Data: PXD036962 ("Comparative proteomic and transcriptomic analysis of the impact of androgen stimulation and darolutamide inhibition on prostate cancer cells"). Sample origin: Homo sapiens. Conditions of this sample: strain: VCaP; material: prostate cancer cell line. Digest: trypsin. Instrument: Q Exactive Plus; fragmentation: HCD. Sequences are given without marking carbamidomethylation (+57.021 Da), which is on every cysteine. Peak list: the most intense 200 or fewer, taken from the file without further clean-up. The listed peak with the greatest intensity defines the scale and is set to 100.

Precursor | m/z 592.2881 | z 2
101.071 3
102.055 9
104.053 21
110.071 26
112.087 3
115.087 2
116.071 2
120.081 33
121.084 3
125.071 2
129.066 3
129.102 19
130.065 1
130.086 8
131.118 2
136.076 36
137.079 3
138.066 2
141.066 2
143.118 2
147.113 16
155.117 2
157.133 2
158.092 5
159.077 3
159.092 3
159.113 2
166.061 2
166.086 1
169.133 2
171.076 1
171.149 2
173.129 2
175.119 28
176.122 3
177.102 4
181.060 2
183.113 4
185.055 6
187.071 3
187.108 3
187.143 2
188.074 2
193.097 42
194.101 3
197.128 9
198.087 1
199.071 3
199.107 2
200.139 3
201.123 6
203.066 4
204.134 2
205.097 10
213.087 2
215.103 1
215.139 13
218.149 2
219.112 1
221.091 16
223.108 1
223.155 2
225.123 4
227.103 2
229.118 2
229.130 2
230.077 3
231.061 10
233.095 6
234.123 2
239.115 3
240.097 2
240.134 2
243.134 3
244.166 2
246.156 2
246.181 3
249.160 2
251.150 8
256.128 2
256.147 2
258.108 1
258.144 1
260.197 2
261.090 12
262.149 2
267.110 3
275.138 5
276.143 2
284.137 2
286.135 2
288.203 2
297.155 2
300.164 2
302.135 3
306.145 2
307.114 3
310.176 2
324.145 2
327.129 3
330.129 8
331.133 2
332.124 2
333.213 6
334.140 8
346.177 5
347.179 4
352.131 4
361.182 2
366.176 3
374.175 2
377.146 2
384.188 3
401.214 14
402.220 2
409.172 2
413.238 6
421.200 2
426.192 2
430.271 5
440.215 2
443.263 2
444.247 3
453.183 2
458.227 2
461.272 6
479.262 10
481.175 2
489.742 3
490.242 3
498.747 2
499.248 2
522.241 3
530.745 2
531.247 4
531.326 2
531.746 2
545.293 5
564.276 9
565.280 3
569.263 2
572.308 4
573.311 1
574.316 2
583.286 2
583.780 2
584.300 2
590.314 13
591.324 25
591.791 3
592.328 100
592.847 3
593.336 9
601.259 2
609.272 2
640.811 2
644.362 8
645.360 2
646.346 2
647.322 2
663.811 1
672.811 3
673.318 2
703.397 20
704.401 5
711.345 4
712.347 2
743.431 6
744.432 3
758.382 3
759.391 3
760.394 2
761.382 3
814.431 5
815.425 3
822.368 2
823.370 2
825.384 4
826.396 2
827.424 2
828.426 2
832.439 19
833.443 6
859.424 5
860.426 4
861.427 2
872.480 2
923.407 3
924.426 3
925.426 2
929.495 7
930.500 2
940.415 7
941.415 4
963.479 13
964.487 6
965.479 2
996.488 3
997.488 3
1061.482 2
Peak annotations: a2 (193.097) | imm Y (136.076) | imm M (104.053) | y6 (703.397) | y1-H2O (129.102) | y7 (832.439) | b2 (221.091) | y1 (147.113) | y8 (963.479) | y5 (590.314) | imm E (102.055) | y1-NH3 (130.086) | y7 isotope (833.443) | y4 (461.272) | y3 (333.213) | y8 isotope (964.487) | y7-H2O (814.431) | y6 isotope (704.401) | y5-H2O (572.308) | b3 (352.131) | imm Q (101.071) | y4-NH3 (444.247) | a2 isotope (194.101) | y2 (246.181) | imm Y isotope (137.079) | y4-H2O (443.263) | precursor-H2O^2 (583.286) | internal-MEI (374.175) | b4 (481.175) | internal-IEQS (458.227) | y5-H2O isotope (573.311)
First choice: GYMEIEQSVK
Certainty: high
Modified residues: none
Error: +2.2 ppm
Bond coverage: 8 of 9
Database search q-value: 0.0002
Precursor neutral mass: 1182.562 Da
Order not shown by the fragments: G1-Y2